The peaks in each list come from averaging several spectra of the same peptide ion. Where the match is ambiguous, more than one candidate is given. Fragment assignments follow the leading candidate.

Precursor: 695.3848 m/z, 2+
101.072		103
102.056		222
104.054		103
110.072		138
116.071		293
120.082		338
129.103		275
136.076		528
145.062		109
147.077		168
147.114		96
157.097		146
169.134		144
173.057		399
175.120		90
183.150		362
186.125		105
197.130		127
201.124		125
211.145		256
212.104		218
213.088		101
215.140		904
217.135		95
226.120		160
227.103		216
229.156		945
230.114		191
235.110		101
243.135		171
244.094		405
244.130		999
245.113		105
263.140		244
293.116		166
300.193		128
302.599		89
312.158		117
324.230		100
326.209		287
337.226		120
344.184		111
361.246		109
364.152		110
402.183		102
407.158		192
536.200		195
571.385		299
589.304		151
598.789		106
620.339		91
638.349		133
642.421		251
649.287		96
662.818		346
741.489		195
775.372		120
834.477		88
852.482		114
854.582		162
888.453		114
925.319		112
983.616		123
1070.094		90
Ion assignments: 102.056 = immonium E, 129.103 = y1-H2O, 136.076 = immonium Y, 145.062 = a1, 147.114 = y1, 173.057 = b1, 244.094 = b2, 324.230 = internal PIL, 361.246 = y3, 364.152 = internal AYE, 407.158 = b3, 536.200 = b4, 571.385 = y5, 642.421 = y6, 649.287 = b5, 741.489 = y7, 854.582 = y8, 983.616 = y9
Candidates:
1. [Carbamidomethyl]-DAYELVAPILTK: 0.55
2. D[Carbamidomethyl]AYELVAPILTK: 0.45

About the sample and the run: The sample was obtained from Escherichia coli. Which fragmentation method? HCD.